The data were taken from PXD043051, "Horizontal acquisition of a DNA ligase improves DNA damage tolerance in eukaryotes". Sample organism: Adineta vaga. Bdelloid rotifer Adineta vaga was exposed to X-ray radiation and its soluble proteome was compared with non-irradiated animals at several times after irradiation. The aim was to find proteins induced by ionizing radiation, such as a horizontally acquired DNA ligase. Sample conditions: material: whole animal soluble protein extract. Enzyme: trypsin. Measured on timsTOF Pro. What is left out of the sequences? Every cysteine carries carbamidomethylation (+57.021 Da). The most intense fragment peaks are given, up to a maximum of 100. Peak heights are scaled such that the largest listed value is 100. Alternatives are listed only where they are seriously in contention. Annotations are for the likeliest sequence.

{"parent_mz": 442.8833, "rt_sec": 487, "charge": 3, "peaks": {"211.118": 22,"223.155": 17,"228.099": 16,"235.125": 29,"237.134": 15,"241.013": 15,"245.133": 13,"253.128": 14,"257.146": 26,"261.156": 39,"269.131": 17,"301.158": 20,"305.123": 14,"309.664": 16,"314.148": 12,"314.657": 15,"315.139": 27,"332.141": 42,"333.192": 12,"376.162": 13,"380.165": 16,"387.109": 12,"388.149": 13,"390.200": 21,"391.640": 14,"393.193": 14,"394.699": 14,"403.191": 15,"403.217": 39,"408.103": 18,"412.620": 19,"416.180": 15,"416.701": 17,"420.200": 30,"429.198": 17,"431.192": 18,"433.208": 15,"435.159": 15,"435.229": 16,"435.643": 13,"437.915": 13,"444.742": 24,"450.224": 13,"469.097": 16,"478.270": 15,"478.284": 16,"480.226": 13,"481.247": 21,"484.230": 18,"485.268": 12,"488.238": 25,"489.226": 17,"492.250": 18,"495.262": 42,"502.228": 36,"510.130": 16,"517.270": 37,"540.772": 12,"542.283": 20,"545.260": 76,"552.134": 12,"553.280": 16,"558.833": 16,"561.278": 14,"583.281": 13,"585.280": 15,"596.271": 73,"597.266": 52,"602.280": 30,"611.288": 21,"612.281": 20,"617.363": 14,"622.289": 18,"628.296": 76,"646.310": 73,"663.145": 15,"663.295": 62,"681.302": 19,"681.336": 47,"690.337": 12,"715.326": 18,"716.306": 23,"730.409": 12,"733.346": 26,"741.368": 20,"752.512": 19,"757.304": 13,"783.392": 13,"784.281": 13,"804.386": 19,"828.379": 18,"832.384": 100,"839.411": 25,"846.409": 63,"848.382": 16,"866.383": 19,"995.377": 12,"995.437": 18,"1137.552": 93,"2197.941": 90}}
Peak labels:
y2+: 261.16
y4+: 495.26
y5+: 681.34
y7+: 839.41
y7++: 420.20
b3+: 332.14
b5+: 488.24
b6+: 545.26
b7+: 646.31
b8+: 832.38
b8++: 416.70
b9+: 995.44
b7-H2O+: 628.30
b7-H2O++: 314.66
b9-H2O++: 489.23
Peptide candidates:
- HGHVGGTWYANK 99%
Calculated mass: 1325.6265 Da; Share of listed intensity explained: 26%; Bond coverage: 7 of 11; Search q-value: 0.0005; Residues whose order the peaks leave open: H1-H3, V4-G5, N11-K12
Further peaks fit a co-eluting peptide: STGPHLHYEER/3 at m/z 442.55, with y3+ 433.21, y4+ 596.27, y6+ 846.41, y9+ 1137.55